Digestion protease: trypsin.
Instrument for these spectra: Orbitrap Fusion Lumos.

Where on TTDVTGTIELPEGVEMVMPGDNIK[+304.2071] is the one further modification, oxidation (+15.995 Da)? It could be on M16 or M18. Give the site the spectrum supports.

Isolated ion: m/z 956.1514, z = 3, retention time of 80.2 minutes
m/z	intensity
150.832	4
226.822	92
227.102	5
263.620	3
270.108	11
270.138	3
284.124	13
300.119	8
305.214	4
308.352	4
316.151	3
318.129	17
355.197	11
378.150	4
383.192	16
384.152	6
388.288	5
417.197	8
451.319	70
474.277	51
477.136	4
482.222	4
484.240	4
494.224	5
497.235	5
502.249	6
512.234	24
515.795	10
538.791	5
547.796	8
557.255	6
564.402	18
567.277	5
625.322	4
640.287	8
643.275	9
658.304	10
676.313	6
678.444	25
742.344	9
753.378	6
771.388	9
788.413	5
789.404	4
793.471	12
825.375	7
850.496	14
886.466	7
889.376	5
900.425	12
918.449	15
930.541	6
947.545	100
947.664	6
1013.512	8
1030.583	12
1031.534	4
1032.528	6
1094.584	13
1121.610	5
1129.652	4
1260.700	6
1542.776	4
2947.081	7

The modification lies on M18, hence TTDVTGTIELPEGVEMVM[+15.9949]PGDNIK[+304.2071]. Fits M18, not M16: y7++ at 547.796 and y7 at 1094.584.

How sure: high, 99%
Peak labels:
int(PE) 227.102
int(PGD) 270.108
int(PEG) 284.124
b3-H2O 300.119
cleaved tag 305.214
int(TDV) 316.151
b3 318.129
int(MVM[+15.9949]) 378.150
int(PEGV) 383.192
int(PGDN) 384.152
b4 417.197
y1 451.319
y6++ 474.277
int(PGDNI) 497.235
int(PEGVE) 512.234
y7-CH4SO++ 515.795
y7-H2O++ 538.791
y7++ 547.796
b6-H2O 557.255
y2 564.402
int(PEGVEM) 643.275
b7-H2O 658.304
b7 676.313
y3 678.444
b8-H2O 771.388
b8 789.404
y4 793.471
y5 850.496
b9-H2O 900.425
b9 918.449
y6 947.545
b10-H2O 1013.512
y7-CH4SO 1030.583
b10 1031.534
y7 1094.584
y8-CH4SO 1129.652
y9-CH4SO 1260.700